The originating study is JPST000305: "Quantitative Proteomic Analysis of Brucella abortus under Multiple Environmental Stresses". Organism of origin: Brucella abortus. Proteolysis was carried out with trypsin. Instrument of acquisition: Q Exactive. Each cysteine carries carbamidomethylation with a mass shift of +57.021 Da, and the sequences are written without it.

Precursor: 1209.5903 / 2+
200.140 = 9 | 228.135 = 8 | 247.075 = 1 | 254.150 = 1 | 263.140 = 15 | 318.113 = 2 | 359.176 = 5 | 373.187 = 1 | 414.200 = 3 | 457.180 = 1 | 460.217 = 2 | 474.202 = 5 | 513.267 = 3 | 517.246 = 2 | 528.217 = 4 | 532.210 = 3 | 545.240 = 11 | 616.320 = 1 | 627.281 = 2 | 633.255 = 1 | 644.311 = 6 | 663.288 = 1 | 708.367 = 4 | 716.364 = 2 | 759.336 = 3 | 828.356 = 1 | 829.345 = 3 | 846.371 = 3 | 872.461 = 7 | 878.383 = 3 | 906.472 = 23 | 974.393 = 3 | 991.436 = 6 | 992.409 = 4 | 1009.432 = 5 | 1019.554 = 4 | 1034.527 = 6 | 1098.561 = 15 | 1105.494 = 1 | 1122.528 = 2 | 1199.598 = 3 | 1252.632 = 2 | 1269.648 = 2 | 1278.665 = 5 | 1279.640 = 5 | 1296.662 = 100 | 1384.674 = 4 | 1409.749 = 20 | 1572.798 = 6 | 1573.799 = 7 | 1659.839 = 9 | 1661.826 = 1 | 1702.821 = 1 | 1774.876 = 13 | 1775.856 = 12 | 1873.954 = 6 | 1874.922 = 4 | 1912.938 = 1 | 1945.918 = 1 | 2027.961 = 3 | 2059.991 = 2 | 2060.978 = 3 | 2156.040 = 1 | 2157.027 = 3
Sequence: NLMDAVDSYIPTPERPIDQPF (99%)
Formula: C108H164N26O35S
Mass error: +3.6 ppm
Matched intensity: 79%
Cleavages seen: 16 of 20
Protein match: Elongation factor Tu (tuf1, Q2YM08)
Taxon: Brucella abortus
Cleavage: one end was not made by the enzyme
Residues the ladder does not order: N1-L2, P13-E14, P16-I17, P20-F21
Explained peaks: 200.140: a2, 228.135: b2, 247.075: int(MD), 263.140: y2, 318.113: int(MDA), 359.176: b3, 373.187: y3-H2O, 457.180: b4-NH3, 474.202: b4, 517.246: a5, 528.217: b5-NH3, 545.240: b5, 627.281: b6-NH3, 644.311: b6, 708.367: int(PERPID), 716.364: y6, 759.336: b7, 828.356: b8-H2O, 829.345: b8-NH3, 846.371: b8, 872.461: y7, 992.409: b9-NH3, 1009.432: b9, 1098.561: y9, 1105.494: b10-NH3, 1122.528: b10, 1199.598: y10, 1278.665: y11-H2O, 1279.640: y11-NH3, 1296.662: y11, 1409.749: y12, 1572.798: y13, 1573.799: y13 isotope, 1659.839: y14, 1702.821: b15, 1774.876: y15, 1873.954: y16, 1912.938: b17, 2027.961: b18, 2059.991: y18, 2060.978: y18 isotope, 2156.040: b19, 2157.027: b19 isotope